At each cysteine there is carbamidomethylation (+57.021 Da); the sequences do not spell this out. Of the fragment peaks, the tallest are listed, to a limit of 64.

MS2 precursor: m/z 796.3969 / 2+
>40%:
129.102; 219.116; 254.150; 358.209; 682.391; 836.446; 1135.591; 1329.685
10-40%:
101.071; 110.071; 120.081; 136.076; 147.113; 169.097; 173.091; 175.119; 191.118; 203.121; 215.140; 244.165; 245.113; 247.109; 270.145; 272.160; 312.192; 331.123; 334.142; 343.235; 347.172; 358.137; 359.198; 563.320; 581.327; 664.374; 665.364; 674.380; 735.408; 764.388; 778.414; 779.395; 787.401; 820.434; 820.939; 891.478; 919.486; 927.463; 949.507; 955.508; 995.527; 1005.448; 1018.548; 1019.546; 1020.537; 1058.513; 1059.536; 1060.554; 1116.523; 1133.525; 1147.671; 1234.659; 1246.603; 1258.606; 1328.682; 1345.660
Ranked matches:
#1 DGGQVDAITASTITSR (confidence 90%)
Chemical formula: C64H110N20O27
Explained intensity: 17%
Bond coverage: 7 of 15
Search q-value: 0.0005
Taxon: Bacteroides intestinalis
Residues whose order the peaks leave open: D1-Q4, D6-I8, S11-T12, I13-S15
Fragment annotation:
101.071  imm. Q
175.119  y1
358.137  b4
664.374  y6
735.408  y7
787.401  precursor-H2O++
836.446  y8
1116.523  b12
1135.591  y11
1234.659  y12

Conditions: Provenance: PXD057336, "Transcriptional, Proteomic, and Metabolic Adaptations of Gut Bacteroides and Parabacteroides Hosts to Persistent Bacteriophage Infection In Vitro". Digestion protease: trypsin. MS instrument: Orbitrap Exploris 480 | fragmentation: HCD.